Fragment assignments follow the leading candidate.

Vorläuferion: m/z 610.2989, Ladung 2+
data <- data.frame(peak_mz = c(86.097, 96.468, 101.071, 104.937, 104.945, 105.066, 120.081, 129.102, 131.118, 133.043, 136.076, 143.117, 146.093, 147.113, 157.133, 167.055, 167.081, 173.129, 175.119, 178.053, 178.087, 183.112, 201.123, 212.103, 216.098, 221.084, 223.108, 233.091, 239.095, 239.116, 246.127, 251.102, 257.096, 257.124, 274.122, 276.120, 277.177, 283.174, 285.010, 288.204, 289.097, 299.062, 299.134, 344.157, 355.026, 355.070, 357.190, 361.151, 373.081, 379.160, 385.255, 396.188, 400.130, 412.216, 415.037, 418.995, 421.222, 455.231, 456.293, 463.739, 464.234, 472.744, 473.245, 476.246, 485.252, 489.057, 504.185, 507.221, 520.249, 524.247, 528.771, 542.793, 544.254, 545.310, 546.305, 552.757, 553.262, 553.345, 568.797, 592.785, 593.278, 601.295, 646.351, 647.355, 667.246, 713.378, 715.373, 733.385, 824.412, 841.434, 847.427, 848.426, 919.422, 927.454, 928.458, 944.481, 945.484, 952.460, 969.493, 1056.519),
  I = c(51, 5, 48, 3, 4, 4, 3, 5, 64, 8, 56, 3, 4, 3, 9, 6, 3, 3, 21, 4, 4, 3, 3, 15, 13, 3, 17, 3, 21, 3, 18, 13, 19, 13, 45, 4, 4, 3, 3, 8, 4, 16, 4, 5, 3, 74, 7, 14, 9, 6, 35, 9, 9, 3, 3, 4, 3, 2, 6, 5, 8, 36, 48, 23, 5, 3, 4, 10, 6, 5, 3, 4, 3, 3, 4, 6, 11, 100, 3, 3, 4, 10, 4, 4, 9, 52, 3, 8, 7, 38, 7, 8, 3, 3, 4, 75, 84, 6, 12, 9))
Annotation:
- 175.12: y1
- 288.20: y2
- 385.26: y3
- 456.29: y4
- 553.35: y5
- 277.18: y5++
- 713.38: y6
- 357.19: y6++
- 841.43: y7
- 421.22: y7++
- 969.49: y8
- 485.25: y8++
- 1056.52: y9
- 528.77: y9++
- 251.10: b2
- 379.16: b3
- 507.22: b4
- 667.25: b5
- 824.41: y7-NH3
- 952.46: y8-NH3
- 520.25: y9-NH3++
- 233.09: b2-H2O
- 361.15: b3-H2O
- 223.11: a2
- 601.30: precursor-H2O++
- 344.16: internal-SQQ
- 504.19: internal-SQQC(cam)
- 86.10: imm L/I
- 101.07: imm Q
- 133.04: imm C(cam)
- 136.08: imm Y
Possible identities:
#1 YSQQC(cam)PAPLR (0.99)
Mods: carbamidomethylation on C5; Molecular formula: C52H82N16O16S; Theoretical neutral mass: 1218.5815 Da; Matched intensity: 42%; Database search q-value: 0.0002; From protein: Uncharacterized protein (WBGene00102280, A0A2A6CGN5); Position in protein: 729-738

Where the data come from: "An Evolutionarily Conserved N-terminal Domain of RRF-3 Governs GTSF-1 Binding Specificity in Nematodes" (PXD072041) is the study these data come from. The study's record names Caenorhabditis briggsae and Pristionchus pacificus. Sample details: material: whole animals (gravid adults); genotype: wild type; treatment: IgG control (rabbit IgG); time: adult; extract: immunoprecipitation. The digesting enzyme was trypsin. Acquired on Q Exactive Plus with HCD.